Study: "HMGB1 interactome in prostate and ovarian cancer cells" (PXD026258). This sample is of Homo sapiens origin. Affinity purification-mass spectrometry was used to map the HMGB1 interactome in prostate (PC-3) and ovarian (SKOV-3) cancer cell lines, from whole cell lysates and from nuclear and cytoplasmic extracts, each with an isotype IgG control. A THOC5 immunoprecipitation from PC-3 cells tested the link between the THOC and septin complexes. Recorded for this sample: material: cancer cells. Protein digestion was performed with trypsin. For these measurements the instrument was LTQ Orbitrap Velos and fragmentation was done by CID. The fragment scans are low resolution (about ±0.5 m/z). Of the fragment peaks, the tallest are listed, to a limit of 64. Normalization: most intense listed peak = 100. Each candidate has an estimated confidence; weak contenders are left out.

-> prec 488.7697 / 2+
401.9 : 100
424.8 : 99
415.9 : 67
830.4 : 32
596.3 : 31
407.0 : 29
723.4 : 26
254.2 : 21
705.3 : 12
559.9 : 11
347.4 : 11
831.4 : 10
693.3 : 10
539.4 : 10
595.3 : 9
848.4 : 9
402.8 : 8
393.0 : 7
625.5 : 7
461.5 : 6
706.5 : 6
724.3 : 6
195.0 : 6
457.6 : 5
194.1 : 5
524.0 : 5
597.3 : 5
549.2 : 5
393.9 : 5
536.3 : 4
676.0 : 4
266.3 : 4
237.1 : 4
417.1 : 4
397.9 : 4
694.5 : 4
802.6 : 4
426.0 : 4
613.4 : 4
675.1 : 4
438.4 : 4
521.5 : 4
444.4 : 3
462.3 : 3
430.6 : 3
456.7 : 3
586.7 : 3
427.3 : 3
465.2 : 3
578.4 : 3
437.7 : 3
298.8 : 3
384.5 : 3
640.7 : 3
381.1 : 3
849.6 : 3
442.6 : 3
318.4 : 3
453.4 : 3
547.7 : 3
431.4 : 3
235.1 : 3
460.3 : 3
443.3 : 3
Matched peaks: 723.4 y7 | 254.2 b2 +PR | 596.3 b6 | 693.3 b7 +P | 347.4 b7(2+) | 830.4 b8 +H | 415.9 b8(2+) | 705.3 y7-H2O | 237.1 b2-NH3 | 578.4 b6-H2O | 539.4 y5 or b5 | 597.3 b6 iso1 | 694.5 b7 iso1 | 706.5 y7-H2O iso1 | 724.3 y7 iso1 | 831.4 b8 iso1
Call: PRPSTGPHK, confident, 99%
PTMs: none | Monoisotopic mass: 975.5250 Da | Precursor error: -0.2 ppm | Backbone bonds with an ion: 4 of 8 | Observed mass: 975.525 Da | Order not fixed by the main ion series: P1-R2, P3-G6